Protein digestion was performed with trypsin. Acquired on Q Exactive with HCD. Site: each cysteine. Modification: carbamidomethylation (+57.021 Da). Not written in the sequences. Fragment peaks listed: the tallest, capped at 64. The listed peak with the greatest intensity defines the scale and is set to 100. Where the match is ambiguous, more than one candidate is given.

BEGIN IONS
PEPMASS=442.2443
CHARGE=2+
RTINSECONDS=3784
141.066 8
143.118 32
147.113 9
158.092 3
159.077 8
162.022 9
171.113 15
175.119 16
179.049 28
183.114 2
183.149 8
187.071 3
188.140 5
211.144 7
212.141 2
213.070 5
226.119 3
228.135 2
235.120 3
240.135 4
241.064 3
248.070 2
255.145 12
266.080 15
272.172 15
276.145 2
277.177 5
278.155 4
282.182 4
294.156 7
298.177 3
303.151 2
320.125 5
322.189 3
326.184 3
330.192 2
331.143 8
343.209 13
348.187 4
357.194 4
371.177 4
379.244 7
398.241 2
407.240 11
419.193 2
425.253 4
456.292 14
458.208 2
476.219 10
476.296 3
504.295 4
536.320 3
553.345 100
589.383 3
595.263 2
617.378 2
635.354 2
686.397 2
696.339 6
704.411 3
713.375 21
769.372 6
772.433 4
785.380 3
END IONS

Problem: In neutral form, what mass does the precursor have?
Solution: 882.474 Da. Working: subtract the proton mass 1.00728 from the m/z, then multiply by 2.

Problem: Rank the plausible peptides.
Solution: GLCPLAPR
Reliability: 0.99

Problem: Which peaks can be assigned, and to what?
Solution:
y5: 553.345
a2: 143.118
y6: 713.375
y1: 175.119
b2: 171.113
y2: 272.172
y4: 456.292
y3: 343.209
y2-NH3: 255.145
internal-PL-CO: 183.149
b3: 331.143
internal-PL: 211.144
y5++: 277.177
internal-PLA: 282.182
internal-LCP: 371.177
y6++: 357.194
y3-NH3: 326.184
y5-NH3: 536.320
y1-NH3: 158.092
a3: 303.151

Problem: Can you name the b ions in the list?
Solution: b2 and b3.